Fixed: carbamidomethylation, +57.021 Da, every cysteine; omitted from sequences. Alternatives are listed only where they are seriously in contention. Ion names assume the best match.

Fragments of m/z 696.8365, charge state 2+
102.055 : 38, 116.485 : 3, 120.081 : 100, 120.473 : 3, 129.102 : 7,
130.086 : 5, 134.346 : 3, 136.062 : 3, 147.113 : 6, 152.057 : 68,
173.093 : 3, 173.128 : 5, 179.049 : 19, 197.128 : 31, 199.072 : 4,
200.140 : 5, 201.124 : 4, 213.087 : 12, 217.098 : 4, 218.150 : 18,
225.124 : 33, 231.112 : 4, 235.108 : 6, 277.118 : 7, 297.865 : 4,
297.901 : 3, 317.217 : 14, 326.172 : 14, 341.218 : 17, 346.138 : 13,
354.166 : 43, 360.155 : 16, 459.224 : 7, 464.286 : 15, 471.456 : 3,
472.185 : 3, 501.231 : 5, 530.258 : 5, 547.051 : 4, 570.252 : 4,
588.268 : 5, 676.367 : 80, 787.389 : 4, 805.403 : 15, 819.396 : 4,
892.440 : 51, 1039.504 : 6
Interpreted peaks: y1 +K 147.113, y2 +A 218.150, y3 +V 317.217, y4 +F 464.286, y6 +PD 676.367, y7 +E 805.403, y8 +S 892.440, y9 +F 1039.504, b2 +[Gln->pyro-Glu]-QL 225.124, b3 +E 354.166, b4 +F 501.231, b5 +S 588.268, y1-H2O 129.102, y1-NH3 130.086, y2-H2O 200.140, y2-NH3 201.124, y7-H2O 787.389, b5-H2O 570.252, a2 197.128, a3 326.172, PD internal 213.087, FS-H2O internal 217.098, FS internal 235.108, EF internal 277.118, PDF internal 360.155, PDFV internal 459.224, PDFVA internal 530.258, immonium E 102.055, immonium F 120.081
Top candidate: [Gln->pyro-Glu]-QLEFSEPDFVAK (confidence 0.99)
Elemental formula: C65H93N13O21
Calculated monoisotopic mass: 1391.6609 Da
Precursor error: -1.8 ppm
Intensity explained: 77%
Backbone bonds with an ion: 9 of 11

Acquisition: Sample: Homo sapiens. Conditions of this sample: run type: fraction series; strain: MHCC97H; material: cells; health: hepatocellular carcinoma; method: Q Exactive, data-dependent LC-MS/MS; fraction: fraction 2. Fragment ions were generated by HCD.